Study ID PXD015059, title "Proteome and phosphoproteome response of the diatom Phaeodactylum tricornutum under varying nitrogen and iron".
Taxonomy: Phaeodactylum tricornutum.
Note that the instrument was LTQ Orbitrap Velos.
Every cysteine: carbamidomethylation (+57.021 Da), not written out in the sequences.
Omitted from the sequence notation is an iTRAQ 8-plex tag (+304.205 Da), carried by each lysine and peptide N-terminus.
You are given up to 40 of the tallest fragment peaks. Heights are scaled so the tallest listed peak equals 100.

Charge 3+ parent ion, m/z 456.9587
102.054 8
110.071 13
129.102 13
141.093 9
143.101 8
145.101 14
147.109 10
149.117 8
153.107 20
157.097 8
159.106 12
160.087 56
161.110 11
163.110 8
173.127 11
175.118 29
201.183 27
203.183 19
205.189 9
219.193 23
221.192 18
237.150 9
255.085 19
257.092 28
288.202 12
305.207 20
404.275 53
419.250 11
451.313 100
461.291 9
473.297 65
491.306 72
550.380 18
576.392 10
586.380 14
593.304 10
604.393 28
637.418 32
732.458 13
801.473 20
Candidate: VSLQSVK
Certainty: 99%
Elemental formula: C47[13C]14H109N15[15N]2O17
Calculated mass: 1367.8598 Da
Stretches of unproven order: none
Peak identities: [(305.207, "cleaved tag"), (404.275, "b(1)"), (451.313, "y(1)"), (473.297, "b(2)-18"), (491.306, "b(2)"), (550.380, "y(2)"), (576.392, "a(3)"), (586.380, "b(3)-18"), (604.393, "b(3)"), (637.418, "y(3)"), (732.458, "b(4)"), (801.473, "b(5)-18")]